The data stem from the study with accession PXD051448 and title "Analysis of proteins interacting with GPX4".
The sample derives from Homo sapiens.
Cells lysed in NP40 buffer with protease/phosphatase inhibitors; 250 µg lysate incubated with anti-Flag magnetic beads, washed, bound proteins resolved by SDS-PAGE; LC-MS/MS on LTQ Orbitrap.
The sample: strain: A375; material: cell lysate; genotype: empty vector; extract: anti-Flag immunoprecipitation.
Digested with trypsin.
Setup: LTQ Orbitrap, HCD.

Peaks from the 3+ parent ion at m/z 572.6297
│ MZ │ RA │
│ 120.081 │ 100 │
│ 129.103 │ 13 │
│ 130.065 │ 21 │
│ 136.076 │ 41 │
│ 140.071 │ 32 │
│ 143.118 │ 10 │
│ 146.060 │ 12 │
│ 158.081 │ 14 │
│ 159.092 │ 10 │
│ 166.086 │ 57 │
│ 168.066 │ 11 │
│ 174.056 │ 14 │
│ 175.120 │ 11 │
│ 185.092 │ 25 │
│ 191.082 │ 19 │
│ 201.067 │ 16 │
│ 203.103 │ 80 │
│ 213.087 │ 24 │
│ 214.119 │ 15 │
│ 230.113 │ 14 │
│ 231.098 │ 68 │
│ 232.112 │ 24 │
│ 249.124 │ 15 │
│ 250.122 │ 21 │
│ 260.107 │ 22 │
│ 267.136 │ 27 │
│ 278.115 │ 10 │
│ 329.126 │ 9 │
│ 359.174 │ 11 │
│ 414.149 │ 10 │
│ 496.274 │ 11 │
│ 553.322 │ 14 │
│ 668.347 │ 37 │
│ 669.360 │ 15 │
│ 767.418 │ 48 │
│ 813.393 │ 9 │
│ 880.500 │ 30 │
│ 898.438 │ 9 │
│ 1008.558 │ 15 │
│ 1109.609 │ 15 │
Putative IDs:
  TEVNYTQLVDLH(+57.02)AR, 70%
  none of these, 30%
Precursor neutral mass: 1714.867 Da
Interpreted peaks:
* 175.120 = y1
* 553.322 = y4
* 668.347 = y5
* 767.418 = y6
* 880.500 = y7
* 1008.558 = y8
* 1109.609 = y9
* 231.098 = b2
* 496.274 = y8-NH3++
* 213.087 = b2-H2O
* 203.103 = a2
* 214.119 = int VN
* 230.113 = int TQ
* 278.115 = int NY
* 136.076 = imm Y